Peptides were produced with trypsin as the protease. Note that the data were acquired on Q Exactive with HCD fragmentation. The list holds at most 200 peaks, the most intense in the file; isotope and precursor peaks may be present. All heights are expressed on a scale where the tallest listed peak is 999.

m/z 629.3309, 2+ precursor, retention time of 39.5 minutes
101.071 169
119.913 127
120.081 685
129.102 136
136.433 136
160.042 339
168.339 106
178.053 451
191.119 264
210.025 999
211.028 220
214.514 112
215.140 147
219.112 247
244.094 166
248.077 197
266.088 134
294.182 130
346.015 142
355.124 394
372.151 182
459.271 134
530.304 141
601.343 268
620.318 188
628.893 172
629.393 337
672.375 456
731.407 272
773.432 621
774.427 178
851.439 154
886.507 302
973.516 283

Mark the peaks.
y4 at 459.271; y5 +A at 530.304; y6 +A at 601.343; y7 +A at 672.375; y8 +T at 773.432; y9 +L at 886.507; b2 +QD at 244.094; b3 +Q at 372.151; b3-NH3 at 355.124; a1 at 101.071; precursor-H2O++ at 620.318

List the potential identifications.
QDQLTAAANLGR
Confidence: high, 99%

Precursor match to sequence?
-0.1 ppm, based on a calculated m/z of 629.3309.

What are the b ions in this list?
b2 and b3.

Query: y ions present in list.
y4, y5, y6, y7, y8 and y9.

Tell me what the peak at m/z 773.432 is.
m/z 773.432 is labelled y8, which refers to the last 8 residues (TAAANLGR), charge 1+.